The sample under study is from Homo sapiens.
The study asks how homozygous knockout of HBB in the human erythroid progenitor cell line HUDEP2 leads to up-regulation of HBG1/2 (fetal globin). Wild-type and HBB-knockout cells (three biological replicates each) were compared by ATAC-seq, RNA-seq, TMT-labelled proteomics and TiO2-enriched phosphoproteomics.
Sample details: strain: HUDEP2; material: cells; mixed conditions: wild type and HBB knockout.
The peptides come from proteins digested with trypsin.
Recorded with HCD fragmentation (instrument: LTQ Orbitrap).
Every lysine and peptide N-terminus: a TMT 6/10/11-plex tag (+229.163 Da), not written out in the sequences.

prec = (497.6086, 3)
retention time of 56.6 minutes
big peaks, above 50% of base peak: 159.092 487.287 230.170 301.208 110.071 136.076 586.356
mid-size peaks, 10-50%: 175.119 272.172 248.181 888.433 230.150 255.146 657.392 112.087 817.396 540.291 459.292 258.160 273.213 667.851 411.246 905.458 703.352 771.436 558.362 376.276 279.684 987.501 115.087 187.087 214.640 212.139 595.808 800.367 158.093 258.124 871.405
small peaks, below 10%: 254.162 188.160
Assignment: AWVANYERPR, probability 99%
Calculated mass: 1489.7993 Da; Error: +3.1 ppm; Intensity explained: 76%; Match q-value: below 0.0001; From protein: Cryptochrome-2 (CRY2, Q49AN0); Location: 248-257; Organism: Homo sapiens; Stretches of unproven order: Y6-E7
Peaks accounted for:
imm(R-17)	112.09
imm(Y)	136.08
y1-17	158.09
imm(W)	159.09
y1	175.12
y3^2	214.64
intact tag	230.17
y2-18	254.16
y2-17	255.15
y2	272.17
a1	273.21
b1	301.21
y3-17	411.25
a2	459.29
b2	487.29
y4-17	540.29
a3	558.36
b3	586.36
y9^2	595.81
b4	657.39
y5-17	703.35
b5	771.44
y6-17	817.40
y7-17	888.43
y7	905.46
y8-17	987.50